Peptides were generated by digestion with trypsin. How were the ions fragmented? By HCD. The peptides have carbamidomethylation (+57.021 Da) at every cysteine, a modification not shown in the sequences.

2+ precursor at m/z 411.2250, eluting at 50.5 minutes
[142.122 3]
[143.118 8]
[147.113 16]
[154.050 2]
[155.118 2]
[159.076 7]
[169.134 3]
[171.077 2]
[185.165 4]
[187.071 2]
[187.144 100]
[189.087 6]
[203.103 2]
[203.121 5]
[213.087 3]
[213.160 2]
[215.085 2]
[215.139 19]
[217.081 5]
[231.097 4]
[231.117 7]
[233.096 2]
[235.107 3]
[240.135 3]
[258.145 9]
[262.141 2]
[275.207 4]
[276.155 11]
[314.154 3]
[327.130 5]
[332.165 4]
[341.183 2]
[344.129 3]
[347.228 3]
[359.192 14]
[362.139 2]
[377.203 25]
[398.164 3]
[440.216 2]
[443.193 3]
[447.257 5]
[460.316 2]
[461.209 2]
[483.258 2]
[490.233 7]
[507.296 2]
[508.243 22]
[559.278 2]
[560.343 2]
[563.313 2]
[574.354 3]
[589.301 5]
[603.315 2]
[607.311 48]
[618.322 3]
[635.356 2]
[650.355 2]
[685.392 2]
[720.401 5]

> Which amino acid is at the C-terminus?
Lysine, symbol K.

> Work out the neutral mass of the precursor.
820.435 Da, where the mass equals 2 times (m/z − 1.00728).

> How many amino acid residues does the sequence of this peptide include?
The peptide is 7 residues long.

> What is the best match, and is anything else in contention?
TLVMTEK 0.99

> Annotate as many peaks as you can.
147.113 [y(1)], 276.155 [y(2)], 377.203 [y(3)], 508.243 [y(4)], 607.311 [y(5)], 720.401 [y(6)], 215.139 [b(2)], 258.145 [y(2)-H2O], 359.192 [y(3)-H2O], 490.233 [y(4)-H2O], 589.301 [y(5)-H2O], 187.144 [a(2)], 185.165 [int. LV-CO], 203.103 [int. TE-CO], 203.121 [int. VM-CO], 213.087 [int. TE-H2O], 213.160 [int. LV], 215.085 [int. MT-H2O], 231.097 [int. TE], 231.117 [int. VM], 233.096 [int. MT], 314.154 [int. VMT-H2O], 332.165 [int. VMT], 344.129 [int. MTE-H2O], 362.139 [int. MTE], 461.209 [int. VMTE]

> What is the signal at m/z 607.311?
The ion at m/z 607.311 is y(5), corresponding to the last 5 residues (VMTEK), charge 1+.

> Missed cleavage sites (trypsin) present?
No, none.